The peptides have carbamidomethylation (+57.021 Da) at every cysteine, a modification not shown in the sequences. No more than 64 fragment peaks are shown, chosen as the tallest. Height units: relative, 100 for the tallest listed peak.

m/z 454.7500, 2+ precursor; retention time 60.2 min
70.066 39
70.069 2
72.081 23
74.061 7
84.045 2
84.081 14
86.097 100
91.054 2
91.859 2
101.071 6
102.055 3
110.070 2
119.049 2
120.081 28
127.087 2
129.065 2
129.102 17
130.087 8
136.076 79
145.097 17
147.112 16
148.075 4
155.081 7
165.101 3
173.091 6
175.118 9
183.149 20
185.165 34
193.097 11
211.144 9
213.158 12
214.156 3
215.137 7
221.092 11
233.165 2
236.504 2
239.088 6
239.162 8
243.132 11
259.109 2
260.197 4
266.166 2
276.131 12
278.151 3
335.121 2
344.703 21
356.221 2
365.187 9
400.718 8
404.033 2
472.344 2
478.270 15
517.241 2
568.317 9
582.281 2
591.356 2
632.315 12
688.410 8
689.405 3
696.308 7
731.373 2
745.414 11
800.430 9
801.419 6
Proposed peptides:
* YGPILSMK (very strong, 99%)
Mods: none
Molecular formula: C42H69N9O11S
Precursor error: +1.9 ppm
Share of listed intensity explained: 58%
Bond coverage: 7 of 7
Organism: Saccharomyces cerevisiae
Interpreted peaks:
imm(P) 70.066
imm(K-NH3) 84.081
imm(L/I) 86.097
GP-CO internal 127.087
y1-H2O 129.102
y1-NH3 130.087
imm(Y) 136.076
y1 147.112
GP internal 155.081
PI-CO internal 183.149
a2 193.097
PI internal 211.144
b2 221.092
y2 278.151
y6++ 344.703
y3 365.187
y4 478.270
y5 591.356
y6 688.410
y7 745.414

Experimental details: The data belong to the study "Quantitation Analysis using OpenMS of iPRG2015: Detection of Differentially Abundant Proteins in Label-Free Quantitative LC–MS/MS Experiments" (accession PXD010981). Taxonomy: Saccharomyces cerevisiae. Sample details: strain: S288c (ATCC 204508); material: tryptic digest of whole cells with spiked-in protein digests; spike-in mixture: sample 1. Digestion was done with trypsin. Run on Q Exactive, fragmented with HCD.